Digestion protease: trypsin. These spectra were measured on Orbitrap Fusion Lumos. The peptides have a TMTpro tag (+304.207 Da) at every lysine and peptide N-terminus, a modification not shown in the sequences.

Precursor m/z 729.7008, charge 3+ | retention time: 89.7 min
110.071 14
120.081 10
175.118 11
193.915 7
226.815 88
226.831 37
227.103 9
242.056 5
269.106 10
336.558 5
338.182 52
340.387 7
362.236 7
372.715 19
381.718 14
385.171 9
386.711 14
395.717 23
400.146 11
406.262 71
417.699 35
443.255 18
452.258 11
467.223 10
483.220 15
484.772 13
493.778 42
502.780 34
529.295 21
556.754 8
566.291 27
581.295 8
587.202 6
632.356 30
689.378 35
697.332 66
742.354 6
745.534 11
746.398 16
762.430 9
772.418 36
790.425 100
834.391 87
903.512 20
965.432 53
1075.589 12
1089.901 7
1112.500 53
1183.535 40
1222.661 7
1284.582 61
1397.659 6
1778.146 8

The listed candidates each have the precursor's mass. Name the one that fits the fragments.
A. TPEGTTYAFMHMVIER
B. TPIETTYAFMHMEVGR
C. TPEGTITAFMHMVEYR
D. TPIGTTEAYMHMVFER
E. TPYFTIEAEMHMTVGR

C, TPEGTITAFMHMVEYR. b and y ions matched in the spectrum: 6 for A, 2 for B, 21 for C, 6 for D and 2 for E.

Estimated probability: 99%
Annotation: immonium H = 110.07; immonium F = 120.08; y1 = 175.12; int PE = 227.10; int MH = 269.11; y2 = 338.18; int PEGT = 385.17; int MHM = 400.15; b1 = 406.26; y6^2 = 417.70; y3 = 467.22; y7^2 = 483.22; y8^2 = 556.75; y4 = 566.29; b3 = 632.36; b4 = 689.38; y5 = 697.33; a5 = 762.43; b5-H2O = 772.42; b5 = 790.43; y6 = 834.39; b6 = 903.51; y7 = 965.43; b8 = 1075.59; y8 = 1112.50; y9 = 1183.54; b9 = 1222.66; y10 = 1284.58; y11 = 1397.66